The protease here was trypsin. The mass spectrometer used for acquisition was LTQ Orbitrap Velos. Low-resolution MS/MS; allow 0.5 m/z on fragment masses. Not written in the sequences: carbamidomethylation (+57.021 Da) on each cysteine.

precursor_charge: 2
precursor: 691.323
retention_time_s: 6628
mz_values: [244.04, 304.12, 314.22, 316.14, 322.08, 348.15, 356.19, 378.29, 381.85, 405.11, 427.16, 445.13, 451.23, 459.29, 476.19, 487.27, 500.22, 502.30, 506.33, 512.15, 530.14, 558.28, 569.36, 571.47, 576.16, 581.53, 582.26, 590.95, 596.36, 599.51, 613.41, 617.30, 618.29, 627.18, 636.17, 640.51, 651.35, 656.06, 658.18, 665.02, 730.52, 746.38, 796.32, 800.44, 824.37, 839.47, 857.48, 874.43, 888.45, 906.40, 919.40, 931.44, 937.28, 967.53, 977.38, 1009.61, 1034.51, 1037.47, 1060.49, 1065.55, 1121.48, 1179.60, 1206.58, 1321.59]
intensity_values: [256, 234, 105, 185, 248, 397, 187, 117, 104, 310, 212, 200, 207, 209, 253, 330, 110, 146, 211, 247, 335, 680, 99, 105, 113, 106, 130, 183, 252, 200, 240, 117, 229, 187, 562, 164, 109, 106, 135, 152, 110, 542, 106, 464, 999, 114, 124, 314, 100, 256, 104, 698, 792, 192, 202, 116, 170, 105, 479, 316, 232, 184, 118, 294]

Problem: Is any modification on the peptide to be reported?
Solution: None to report.

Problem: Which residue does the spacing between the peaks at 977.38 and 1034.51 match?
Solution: The spacing comes out at 57.13. That corresponds to glycine (G), residue mass 57.02.

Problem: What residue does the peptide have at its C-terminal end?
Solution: Lysine, i.e. K.

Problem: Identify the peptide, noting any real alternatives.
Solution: AMLELMGCAGSNK 0.99

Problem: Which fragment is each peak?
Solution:
* 348.15 = y3
* 405.11 = y4
* 476.19 = y5
* 636.17 = y6
* 824.37 = y8
* 937.28 = y9
* 1179.60 = y11
* 656.06 = y12++
* 316.14 = b3
* 445.13 = b4
* 558.28 = b5
* 746.38 = b7
* 906.40 = b8
* 977.38 = b9
* 1034.51 = b10
* 1121.48 = b11
* 919.40 = y9-H2O
* 427.16 = b4-H2O